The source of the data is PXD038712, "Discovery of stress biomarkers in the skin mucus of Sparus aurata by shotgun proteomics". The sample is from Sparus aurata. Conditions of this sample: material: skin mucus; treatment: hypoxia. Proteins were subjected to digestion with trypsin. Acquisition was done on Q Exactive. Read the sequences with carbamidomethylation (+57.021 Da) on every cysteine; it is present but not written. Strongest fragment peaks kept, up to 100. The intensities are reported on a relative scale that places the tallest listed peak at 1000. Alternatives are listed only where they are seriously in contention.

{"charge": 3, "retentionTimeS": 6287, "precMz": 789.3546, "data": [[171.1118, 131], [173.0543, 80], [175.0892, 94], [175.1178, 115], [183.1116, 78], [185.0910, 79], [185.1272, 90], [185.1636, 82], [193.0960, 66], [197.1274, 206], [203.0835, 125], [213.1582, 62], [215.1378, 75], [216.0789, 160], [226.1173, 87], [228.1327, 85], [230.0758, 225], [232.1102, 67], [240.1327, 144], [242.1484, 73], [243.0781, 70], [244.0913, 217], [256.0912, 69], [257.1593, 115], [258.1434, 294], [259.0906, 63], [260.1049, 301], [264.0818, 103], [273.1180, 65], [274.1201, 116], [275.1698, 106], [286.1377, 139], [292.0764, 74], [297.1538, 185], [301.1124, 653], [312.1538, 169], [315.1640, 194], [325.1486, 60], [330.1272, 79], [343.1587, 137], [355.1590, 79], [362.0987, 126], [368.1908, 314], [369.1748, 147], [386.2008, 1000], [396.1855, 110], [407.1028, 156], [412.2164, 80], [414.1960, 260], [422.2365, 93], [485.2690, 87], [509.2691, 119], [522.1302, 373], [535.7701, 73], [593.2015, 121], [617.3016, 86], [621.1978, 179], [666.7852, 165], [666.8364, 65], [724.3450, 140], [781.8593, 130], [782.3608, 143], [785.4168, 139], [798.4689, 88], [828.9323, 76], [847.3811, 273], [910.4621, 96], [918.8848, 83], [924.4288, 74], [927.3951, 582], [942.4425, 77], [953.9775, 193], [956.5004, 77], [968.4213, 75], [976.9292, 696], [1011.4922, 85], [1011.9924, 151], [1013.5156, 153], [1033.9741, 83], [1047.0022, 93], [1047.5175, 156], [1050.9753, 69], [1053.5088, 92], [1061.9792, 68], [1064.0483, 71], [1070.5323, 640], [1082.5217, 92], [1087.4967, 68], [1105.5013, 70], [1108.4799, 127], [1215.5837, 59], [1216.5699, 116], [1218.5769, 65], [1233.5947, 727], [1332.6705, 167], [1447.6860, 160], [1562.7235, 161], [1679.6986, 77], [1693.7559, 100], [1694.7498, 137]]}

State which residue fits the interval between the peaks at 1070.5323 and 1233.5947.
Spacing 163.0624 -> tyrosine (Y), residue mass 163.0633.

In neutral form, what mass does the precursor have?
2365.042 Da = 3 × (m/z − 1.00728).

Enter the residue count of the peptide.
Peptide length = 21 residues.

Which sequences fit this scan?
AGDGIVCMDDVYGGTNRYFQK [99%]

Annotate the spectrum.
171.11 is internal-GI, 173.05 is internal-GD, 185.16 is internal-IV-CO, 213.16 is internal-IV, 230.08 is internal-GDG, 232.11 is internal-VC-CO, 244.09 is b3, 257.16 is y2-H2O, 258.14 is y2-NH3, 260.10 is internal-VC, 264.08 is internal-CM-CO, 273.12 is a4, 275.17 is y2, 286.14 is internal-DGI, 292.08 is internal-CM, 301.11 is b4, 330.13 is internal-DDV, 343.16 is internal-GDGI, 362.10 is internal-MDD, 386.20 is a5, 396.19 is b5-H2O, 407.10 is internal-CMD, 414.20 is b5, 422.24 is y3, 522.13 is internal-CMDD, 535.77 is y9 2+, 617.30 is y10 2+, 666.84 is y11 2+, 724.35 is y12 2+, 781.86 is y13 2+, 782.36 is y13 2+ 13C, 847.38 is y14 2+, 918.88 is y15-NH3 2+, 927.40 is y15 2+, 968.42 is y16-NH3 2+, 976.93 is y16 2+, 1013.52 is y8, 1053.51 is y9-NH3, 1061.98 is y18 2+, 1070.53 is y9, 1215.58 is y10-H2O, 1216.57 is y10-NH3, 1233.59 is y10, 1332.67 is y11, 1447.69 is y12, 1562.72 is y13, 1693.76 is y14, 1694.75 is y14 13C

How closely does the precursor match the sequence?
Referenced to the computed m/z of 789.3562, the error is -2.0 ppm.